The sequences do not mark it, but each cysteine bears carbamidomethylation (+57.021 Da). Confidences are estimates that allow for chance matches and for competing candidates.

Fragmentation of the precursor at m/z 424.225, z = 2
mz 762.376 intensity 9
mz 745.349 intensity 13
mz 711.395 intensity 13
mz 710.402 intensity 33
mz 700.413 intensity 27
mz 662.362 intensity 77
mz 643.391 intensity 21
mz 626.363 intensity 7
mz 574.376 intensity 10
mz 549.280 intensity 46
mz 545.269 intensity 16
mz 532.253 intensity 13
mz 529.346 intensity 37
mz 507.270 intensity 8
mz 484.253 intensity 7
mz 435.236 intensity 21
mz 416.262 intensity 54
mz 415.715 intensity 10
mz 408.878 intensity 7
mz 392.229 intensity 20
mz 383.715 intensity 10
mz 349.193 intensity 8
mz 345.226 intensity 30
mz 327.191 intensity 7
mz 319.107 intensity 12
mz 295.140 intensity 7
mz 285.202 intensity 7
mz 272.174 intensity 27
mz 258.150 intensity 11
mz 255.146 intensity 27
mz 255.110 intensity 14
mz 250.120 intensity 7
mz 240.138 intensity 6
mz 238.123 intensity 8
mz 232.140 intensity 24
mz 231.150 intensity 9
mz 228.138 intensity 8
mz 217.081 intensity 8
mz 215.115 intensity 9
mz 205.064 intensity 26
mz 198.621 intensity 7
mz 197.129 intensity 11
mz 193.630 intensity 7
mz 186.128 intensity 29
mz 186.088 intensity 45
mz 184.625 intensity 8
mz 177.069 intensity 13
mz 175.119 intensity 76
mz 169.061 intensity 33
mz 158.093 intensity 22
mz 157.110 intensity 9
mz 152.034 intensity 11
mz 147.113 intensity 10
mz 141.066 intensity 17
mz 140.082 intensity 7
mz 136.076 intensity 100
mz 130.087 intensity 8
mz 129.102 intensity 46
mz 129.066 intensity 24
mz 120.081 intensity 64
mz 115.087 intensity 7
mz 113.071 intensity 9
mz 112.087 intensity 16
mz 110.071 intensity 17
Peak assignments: R-NH3 immonium 112.087 | b2-CH4SO 141.066 | y1-H2O 157.110 | y1-NH3 158.093 | y1 175.119 | a2 177.069 | b2 205.064 | y2-NH3 215.115 | y2 232.140 | b3-CH4SO 255.110 | b3 319.107 | y3 345.226 | precursor-CH4SO 2+ 392.229 | precursor-NH3 2+ 415.715 | y4 416.262 | y5 529.346 | y6-NH3 626.363 | y6 643.391 | y7 700.413
Likeliest peptide: M(ox)GNLALGR, probability 99%
Theoretical neutral mass: 846.4382 Da; Bond coverage: 7 of 7; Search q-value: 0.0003; Source protein: Netrin-4 (NTN4, Q9HB63); Organism: Homo sapiens; Measured neutral mass: 846.435 Da; Residues whose order the peaks leave open: none

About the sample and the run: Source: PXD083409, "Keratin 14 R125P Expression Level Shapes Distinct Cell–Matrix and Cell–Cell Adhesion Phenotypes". The sample analysed here came from Homo sapiens. Cells grown 72 h, crosslinked with DTBP, lysed in RIPA, cell bodies washed off, adhesion complexes scraped, acetone-precipitated, in-gel trypsin digested; nanoLC-MS/MS (UltiMate 3000, Q Exactive HF, 60 min gradient), Mascot/Scaffold spectral counting. Conditions of this sample: material: integrin adhesion complexes from keratinocytes; time: 72 h culture; extract: DTBP-crosslinked integrin adhesion complex isolation, in-gel trypsin digestion. Digestion: trypsin. Tandem mass spectra were obtained on Q Exactive HF.